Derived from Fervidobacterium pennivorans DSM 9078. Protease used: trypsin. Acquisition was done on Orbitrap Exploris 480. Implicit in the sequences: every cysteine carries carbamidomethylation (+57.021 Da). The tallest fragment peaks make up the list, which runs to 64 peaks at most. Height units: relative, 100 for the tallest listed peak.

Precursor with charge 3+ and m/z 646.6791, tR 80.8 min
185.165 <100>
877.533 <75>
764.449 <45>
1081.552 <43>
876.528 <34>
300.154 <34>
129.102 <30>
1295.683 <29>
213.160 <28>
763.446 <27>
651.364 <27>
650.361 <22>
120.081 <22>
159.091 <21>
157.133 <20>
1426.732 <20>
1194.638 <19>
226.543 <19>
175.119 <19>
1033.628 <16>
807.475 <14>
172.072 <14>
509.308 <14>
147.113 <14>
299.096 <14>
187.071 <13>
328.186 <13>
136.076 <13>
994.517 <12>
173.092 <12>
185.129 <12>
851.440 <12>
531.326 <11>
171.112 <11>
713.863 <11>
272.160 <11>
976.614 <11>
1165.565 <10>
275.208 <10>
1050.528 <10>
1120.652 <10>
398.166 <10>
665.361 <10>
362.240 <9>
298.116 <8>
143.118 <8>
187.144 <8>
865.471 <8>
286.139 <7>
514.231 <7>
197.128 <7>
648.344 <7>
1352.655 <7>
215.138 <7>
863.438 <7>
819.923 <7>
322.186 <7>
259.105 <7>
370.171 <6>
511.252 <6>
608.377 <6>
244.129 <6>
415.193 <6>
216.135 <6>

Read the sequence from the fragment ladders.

The neutral mass is 1937.015 Da for the 3+ precursor at m/z 646.6791.

Start at 19.018 (water plus a proton) and follow the y series from the C-terminus:
y1 147.113: +128.095 = K
y2 275.208: +128.095 = K
y3 362.240: +87.032 = S
y4 509.308: +147.068 = F
y5 608.377: +99.069 = V
y7 865.471: +257.094 = a gap (could be C(+57.02) + P, or E + Q, in either order)
y8 994.517: +129.046 = E
y9 1081.552: +87.035 = S
y10 1194.638: +113.086 = L/I
y11 1295.683: +101.045 = T
y12 1426.732: +131.049 = M
Interval from the last y ion to the full peptide (MH+): 511.29 = unidentified residues

b series, N-terminal residue first, counted from a proton (1.007):
b2 213.160: +212.153 = a gap (could be L/I + V, in either order)
b3 328.186: +115.026 = D

The complement of y 1426.732 lies 184.11 from b 328.186: a gap (could be A + L/I, in either order)

The steps fix <212.153>D<184.11>MTLSE<257.094>VFSKK, where a mass stands for residues that they leave open. Any L could be I.

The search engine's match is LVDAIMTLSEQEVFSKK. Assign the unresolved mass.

- LV: calculated 212.152, observed 212.153
- AI: calculated 184.121, observed 184.11
- QE: calculated 257.101, observed 257.094
Peptide mass: 1937.018 Da (calculated).

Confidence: high, 99%
Fragment ions: 120.08 -> Imm-F, 129.10 -> y1-18, 147.11 -> y1, 185.17 -> a2, 213.16 -> b2, 275.21 -> y2, 286.14 -> int VDA, 300.15 -> int DAI, 328.19 -> b3, 362.24 -> y3, 509.31 -> y4, 608.38 -> y5, 648.34 -> y11^2, 713.86 -> y12^2, 863.44 -> y15^2, 865.47 -> y7, 994.52 -> y8, 1081.55 -> y9, 1194.64 -> y10, 1295.68 -> y11, 1426.73 -> y12
Probably mixed in: GNSGVILSQIFR (2+, m/z 645.86): 172.07 -> b2, 175.12 -> y1, 259.11 -> b3, 322.19 -> y2, 415.19 -> b5, 650.36 -> y5, 763.45 -> y6, 876.53 -> y7